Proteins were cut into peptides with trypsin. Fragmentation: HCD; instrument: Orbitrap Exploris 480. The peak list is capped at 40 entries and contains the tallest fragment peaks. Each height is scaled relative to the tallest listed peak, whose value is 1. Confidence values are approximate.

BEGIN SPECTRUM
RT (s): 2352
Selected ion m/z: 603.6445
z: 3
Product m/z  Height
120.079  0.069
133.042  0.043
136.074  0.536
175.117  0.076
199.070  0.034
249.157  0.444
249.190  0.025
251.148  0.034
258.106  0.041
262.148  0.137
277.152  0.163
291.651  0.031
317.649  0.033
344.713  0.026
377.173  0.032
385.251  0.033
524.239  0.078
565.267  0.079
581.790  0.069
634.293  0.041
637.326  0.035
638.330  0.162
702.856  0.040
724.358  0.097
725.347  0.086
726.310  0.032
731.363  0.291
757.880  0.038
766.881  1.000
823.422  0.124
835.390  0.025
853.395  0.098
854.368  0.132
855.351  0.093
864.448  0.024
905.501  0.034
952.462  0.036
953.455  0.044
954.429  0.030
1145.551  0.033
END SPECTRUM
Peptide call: YLAGELSEEEFRPLR (confidence 0.99)
Modified residues: none
Monoisotopic mass: 1807.9105 Da
Explained intensity: 70%
Backbone bonds with an ion: 9 of 14
Fragment assignments: 175.117: y1 +R, 385.251: y3 +PL, 344.713: y5^2 +FR, 581.790: y9^2, 638.330: y10^2 +L, 702.856: y11^2 +E, 731.363: y12^2 +G, 766.881: y13^2 +A, 823.422: y14^2 +L, 277.152: b2 +YL, 1145.551: y9-NH3, 757.880: y13-H2O^2, 249.157: a2, 258.106: internal-AGE, 120.079: immonium F, 136.074: immonium Y